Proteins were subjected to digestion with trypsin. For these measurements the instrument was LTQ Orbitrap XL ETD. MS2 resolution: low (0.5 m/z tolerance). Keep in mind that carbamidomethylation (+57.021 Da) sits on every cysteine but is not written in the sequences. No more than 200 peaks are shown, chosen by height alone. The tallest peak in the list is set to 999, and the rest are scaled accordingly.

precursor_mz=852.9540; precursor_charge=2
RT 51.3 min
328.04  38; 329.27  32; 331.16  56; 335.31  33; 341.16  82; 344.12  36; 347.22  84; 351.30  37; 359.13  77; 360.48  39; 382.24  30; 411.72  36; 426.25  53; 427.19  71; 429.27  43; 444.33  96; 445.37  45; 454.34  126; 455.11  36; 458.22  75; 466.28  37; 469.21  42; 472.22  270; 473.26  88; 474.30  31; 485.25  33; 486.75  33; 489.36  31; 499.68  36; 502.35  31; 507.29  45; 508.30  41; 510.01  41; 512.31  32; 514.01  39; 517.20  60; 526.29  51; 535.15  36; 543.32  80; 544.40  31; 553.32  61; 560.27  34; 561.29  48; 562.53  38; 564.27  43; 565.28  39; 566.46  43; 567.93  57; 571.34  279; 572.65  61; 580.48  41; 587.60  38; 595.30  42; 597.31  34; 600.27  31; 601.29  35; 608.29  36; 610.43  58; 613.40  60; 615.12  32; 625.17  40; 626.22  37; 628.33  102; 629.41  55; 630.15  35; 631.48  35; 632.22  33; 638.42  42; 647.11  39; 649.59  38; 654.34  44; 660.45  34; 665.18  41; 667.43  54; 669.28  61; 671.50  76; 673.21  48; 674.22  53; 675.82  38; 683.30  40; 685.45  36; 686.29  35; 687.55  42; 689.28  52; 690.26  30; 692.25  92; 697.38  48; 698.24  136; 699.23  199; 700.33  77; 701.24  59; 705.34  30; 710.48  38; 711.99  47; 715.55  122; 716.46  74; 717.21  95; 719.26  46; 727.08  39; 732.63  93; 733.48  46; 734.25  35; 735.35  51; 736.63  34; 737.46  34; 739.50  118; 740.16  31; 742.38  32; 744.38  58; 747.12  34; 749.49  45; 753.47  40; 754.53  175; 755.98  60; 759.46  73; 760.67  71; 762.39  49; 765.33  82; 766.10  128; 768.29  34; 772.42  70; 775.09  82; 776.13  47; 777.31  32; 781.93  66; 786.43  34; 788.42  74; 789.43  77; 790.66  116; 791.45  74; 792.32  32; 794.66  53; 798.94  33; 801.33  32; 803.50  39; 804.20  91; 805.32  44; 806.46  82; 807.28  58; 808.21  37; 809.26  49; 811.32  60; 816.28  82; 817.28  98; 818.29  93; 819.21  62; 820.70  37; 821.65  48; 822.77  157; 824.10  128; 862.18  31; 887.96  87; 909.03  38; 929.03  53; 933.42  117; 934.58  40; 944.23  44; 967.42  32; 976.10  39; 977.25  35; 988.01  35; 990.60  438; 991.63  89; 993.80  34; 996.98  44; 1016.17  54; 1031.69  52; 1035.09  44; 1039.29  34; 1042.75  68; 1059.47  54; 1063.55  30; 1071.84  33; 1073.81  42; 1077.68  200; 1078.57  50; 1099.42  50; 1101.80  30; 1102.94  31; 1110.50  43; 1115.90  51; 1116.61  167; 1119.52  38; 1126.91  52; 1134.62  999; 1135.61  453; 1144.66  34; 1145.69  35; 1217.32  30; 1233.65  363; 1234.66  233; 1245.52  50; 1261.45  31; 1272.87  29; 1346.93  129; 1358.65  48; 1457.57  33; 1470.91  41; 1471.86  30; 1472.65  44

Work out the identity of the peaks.
331.16 → a4
341.16 → b4-H2O
347.22 → y3
359.13 → b4
444.33 → a5
454.34 → b5-H2O
472.22 → b5
473.26 → b5 iso1
543.32 → a6 or y5-H2O
553.32 → b6-H2O
561.29 → y5
571.34 → b6
628.33 → b7
629.41 → b7 iso1
660.45 → y6
697.38 → b8-H2O
789.43 → y7
933.42 → y9
934.58 → y9 iso1
990.60 → y10
991.63 → y10 iso1
1077.68 → y11
1078.57 → y11 iso1
1116.61 → y12-H2O or a13
1134.62 → y12
1135.61 → y12 iso1
1144.66 → b13
1233.65 → y13
1234.66 → y13 iso1
1245.52 → b14
1358.65 → b15

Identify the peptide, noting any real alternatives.
1) SGDVLVGSGSGEVTLLSK, 0.99